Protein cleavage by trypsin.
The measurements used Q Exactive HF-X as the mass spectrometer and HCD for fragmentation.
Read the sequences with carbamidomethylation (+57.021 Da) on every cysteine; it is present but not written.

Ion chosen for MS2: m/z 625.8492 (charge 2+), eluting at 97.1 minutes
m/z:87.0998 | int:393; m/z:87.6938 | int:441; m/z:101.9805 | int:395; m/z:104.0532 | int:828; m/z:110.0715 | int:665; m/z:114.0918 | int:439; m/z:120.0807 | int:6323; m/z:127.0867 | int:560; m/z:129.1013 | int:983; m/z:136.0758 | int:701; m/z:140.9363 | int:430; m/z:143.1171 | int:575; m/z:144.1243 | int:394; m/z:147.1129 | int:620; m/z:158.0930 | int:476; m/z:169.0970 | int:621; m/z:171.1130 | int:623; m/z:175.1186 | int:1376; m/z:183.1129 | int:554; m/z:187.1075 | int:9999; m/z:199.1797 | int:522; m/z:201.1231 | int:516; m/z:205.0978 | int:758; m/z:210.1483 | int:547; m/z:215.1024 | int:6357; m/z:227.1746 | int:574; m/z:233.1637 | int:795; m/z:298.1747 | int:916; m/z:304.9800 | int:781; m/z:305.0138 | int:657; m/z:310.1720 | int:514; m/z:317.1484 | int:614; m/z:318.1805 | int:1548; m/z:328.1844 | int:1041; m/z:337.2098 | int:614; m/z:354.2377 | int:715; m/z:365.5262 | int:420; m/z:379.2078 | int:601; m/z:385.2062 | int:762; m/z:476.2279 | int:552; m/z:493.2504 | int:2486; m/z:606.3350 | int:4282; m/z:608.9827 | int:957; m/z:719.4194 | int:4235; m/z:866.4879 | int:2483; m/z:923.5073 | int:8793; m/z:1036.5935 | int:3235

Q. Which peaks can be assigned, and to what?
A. [(120.0807, "imm(F)"), (143.1171, "internal IG-CO"), (158.0930, "y1-NH3"), (171.1130, "internal IG"), (175.1186, "y1"), (187.1075, "a2"), (199.1797, "internal LL-CO"), (205.0978, "internal GF"), (215.1024, "b2"), (227.1746, "internal LL"), (310.1720, "b3-H2O"), (318.1805, "internal IGF"), (328.1844, "b3"), (379.2078, "y3"), (385.2062, "b4"), (476.2279, "y4-NH3"), (493.2504, "y4"), (606.3350, "y5"), (719.4194, "y6"), (866.4879, "y7"), (923.5073, "y8"), (1036.5935, "y9")]

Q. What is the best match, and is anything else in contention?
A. DVIGFLLNGFR
Conf.: 0.99

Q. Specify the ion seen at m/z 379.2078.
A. m/z 379.2078 corresponds to y3, i.e. the last 3 residues (GFR), charge 1+.

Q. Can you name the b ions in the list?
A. b2, b3 and b4.

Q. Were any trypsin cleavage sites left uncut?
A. Count: 0.

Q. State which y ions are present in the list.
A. y1, y3, y4, y5, y6, y7, y8 and y9.